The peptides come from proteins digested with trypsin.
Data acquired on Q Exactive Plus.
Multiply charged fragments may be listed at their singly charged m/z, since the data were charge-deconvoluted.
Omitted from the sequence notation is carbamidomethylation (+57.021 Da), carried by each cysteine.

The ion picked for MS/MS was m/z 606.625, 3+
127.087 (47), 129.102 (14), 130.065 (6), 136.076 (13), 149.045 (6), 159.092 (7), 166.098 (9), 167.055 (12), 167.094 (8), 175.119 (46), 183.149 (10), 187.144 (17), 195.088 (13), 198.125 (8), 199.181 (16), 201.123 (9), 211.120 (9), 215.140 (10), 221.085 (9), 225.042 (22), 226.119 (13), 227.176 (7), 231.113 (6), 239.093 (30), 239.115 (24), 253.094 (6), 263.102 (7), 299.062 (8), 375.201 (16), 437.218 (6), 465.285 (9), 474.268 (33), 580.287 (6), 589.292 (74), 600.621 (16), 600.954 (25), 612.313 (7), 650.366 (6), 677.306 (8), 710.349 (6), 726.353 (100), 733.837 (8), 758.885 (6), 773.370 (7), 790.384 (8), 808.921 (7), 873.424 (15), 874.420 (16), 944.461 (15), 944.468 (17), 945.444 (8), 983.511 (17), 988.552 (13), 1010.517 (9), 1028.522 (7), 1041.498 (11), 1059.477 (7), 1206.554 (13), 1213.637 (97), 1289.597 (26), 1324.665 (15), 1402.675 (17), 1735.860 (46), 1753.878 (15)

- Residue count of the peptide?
  It contains 15 residues.

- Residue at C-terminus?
  It is arginine (R).

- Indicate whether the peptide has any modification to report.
  Yes, the peptide bears oxidation on M5.

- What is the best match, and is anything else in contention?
  HTLLM(+15.99)FDAFHDVAER
Certainty: firm

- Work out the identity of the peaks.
  175.12: y1; 375.20: y3; 474.27: y4; 589.29: y5; 726.35: y6; 873.42: y7; 437.22: y7^2; 944.46: y8; 1059.48: y9; 1206.55: y10; 677.31: y11^2; 733.84: y12^2; 790.38: y13^2; 239.12: b2; 465.29: b4; 612.31: b5; 874.42: b7; 945.44: b8; 1289.60: y11-64; 1402.68: y12-64; 1028.52: b9-64; 211.12: a2; 600.62: parent-18^3; 600.95: parent-17^3; 187.14: internal TL-28; 199.18: internal LL-28; 215.14: internal TL; 227.18: internal LL; 253.09: internal HD; 263.10: internal FD

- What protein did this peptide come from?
  Aconitate hydratase B (acnB, Q9I2V5), residues 121 to 135.

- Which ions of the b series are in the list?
  b2, b4, b5, b7 and b8.